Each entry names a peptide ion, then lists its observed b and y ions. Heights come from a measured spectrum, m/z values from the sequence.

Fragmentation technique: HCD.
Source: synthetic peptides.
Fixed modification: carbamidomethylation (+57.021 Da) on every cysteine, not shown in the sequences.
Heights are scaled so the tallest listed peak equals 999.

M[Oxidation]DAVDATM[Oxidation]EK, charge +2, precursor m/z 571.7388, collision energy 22
147.113	20	y1
263.070	569	b2
276.155	30	y2
334.107	699	b3
405.189	180	y7++
423.191	70	y3
433.175	460	b4
440.708	20	y8++
524.238	140	y4
548.202	130	b5
595.276	230	y5
619.239	40	b6
710.303	999	y6
720.287	20	b7
809.371	609	y7
867.322	10	b8
880.408	310	y8
995.435	70	y9

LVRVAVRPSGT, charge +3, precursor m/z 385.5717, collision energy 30
120.066	320	y1
177.087	10	y2
213.160	30	b2
361.172	50	y4
369.261	110	b3
397.772	250	b7++
446.298	40	b8++
468.329	60	b4
471.778	280	y9++
489.814	240	b9++
517.273	110	y5
518.325	529	b10++
521.312	999	y10++
539.366	120	b5
616.341	130	y6
638.435	60	b6
687.378	60	y7
786.447	40	y8

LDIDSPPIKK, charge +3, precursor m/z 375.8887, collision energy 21
147.113	70	y1
229.118	769	b2
275.208	70	y2
291.702	170	y5++
335.218	300	y6++
342.202	20	b3
388.292	40	y3
392.732	230	y7++
449.274	749	y8++
457.229	50	b4
485.345	300	y4
506.787	999	y9++
544.261	50	b5
582.397	260	y5
669.429	250	y6
784.456	370	y7

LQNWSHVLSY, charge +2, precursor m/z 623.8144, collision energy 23
182.081	280	y1
242.150	699	b2
269.113	999	y2
356.193	130	b3
382.197	100	y3
383.685	30	b6++
433.219	160	b7++
489.761	220	b8++
503.243	20	y8++
533.277	430	b9++
542.272	60	b4
567.272	150	y9++
618.325	60	y5
629.304	20	b5
705.357	130	y6
766.363	50	b6
865.432	170	b7
891.436	90	y7
978.516	509	b8
1005.479	579	y8
1065.548	110	b9
1133.537	30	y9

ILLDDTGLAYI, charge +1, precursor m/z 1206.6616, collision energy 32
227.175	670	b2
295.165	126	y2
340.259	114	b3
366.202	38	y3
455.286	240	b4
637.356	25	y6
671.361	114	b6
728.383	999	b7
841.467	266	b8
912.504	202	b9
1075.567	38	b10

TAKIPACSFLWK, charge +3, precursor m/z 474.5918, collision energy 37
147.113	320	y1
173.092	200	b2
256.166	90	b5++
291.684	20	b6++
301.187	270	b3
333.192	909	y2
414.271	999	b4
420.707	10	y6++
446.276	320	y3
504.752	110	y8++
511.324	60	b5
582.361	170	b6
593.345	180	y4
680.377	280	y5
742.392	10	b7
829.424	10	b8
840.407	150	y6
911.444	100	y7
976.492	10	b9
1008.497	250	y8
1121.581	20	y9

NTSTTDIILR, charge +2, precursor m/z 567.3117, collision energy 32
175.119	120	y1
216.098	400	b2
288.203	90	y2
303.130	10	b3
401.287	160	y3
514.371	290	y4
629.398	250	y5
730.446	380	y6
831.493	509	y7
918.525	999	y8
1019.573	50	y9

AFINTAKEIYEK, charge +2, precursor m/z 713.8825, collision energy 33
147.113	340	y1
219.113	999	b2
276.155	240	y2
332.197	160	b3
439.219	330	y3
440.742	10	y7++
446.240	50	b4
491.266	70	y8++
547.287	50	b5
548.288	320	y9++
552.303	180	y4
604.830	370	y10++
618.325	40	b6
678.364	140	y11++
681.345	210	y5
809.440	200	y6
875.462	150	b8
880.477	260	y7
981.525	270	y8
988.546	90	b9
1095.568	460	y9
1151.609	30	b10
1208.652	170	y10
1280.652	20	b11

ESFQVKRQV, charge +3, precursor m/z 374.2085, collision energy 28
118.086	90	y1
246.145	11	y2
265.674	168	y4++
315.208	348	y5++
379.238	348	y6++
402.246	258	y3
452.772	999	y7++
496.288	550	y8++
502.270	34	b8++
530.341	528	y4
629.409	483	y5
757.468	157	y6

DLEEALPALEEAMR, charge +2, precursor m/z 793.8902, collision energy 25
229.118	50	b2
358.161	60	b3
458.731	30	y8++
487.203	70	b4
506.239	20	y4
515.273	10	y9++
558.241	280	b5
635.282	30	y5
671.325	210	b6
748.366	20	y6
819.403	20	y7
916.456	999	y8
1029.540	150	y9
1100.577	90	y10
1229.620	50	y11
1358.662	10	y12

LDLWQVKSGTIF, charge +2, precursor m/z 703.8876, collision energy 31
166.086	839	y1
229.118	779	b2
279.170	380	y2
342.202	739	b3
528.282	440	b4
533.290	130	y9++
564.806	70	b10++
589.832	80	y10++
652.366	999	y6
656.340	380	b5
751.435	949	y7
755.409	460	b6
879.493	909	y8
883.504	90	b7
1065.573	619	y9
1128.605	549	b10
1293.684	90	y11

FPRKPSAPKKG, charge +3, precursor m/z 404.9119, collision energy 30
204.134	390	y2
215.145	140	y4++
265.166	50	b4++
313.692	90	b5++
332.229	40	y3
342.706	130	y7++
357.208	50	b6++
392.727	130	b7++
401.230	40	b3
429.282	430	y4
441.253	60	b8++
500.319	80	y5
505.301	310	b9++
529.325	300	b4
533.330	999	y10++
587.351	90	y6
684.404	60	y7
784.446	190	b7